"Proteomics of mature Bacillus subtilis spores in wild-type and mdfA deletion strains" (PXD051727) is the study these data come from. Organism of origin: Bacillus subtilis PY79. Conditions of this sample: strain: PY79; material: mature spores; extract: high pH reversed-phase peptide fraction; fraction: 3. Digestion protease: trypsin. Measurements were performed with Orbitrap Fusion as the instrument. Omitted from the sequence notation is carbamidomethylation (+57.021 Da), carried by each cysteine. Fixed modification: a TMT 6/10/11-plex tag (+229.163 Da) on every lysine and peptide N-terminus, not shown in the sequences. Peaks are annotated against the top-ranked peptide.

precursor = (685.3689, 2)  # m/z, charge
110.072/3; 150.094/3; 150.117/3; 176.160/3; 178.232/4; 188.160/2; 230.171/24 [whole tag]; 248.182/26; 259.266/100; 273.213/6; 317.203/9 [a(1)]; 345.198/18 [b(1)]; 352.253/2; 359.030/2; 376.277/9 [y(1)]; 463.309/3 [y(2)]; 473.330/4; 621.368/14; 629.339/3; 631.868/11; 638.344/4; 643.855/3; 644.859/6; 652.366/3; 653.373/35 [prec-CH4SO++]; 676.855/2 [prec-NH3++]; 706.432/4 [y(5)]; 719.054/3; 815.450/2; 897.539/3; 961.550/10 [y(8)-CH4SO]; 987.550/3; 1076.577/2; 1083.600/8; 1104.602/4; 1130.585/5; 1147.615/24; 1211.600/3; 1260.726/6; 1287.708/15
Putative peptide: DAM(ox)TSGVSK
P(correct): 90%
Chemical formula: C51[13C]8H102N12[15N]2O20S; Calculated mass: 1368.7325 Da; Matched intensity: 29%; Residues the ladder does not order: A2-T4, S5-V7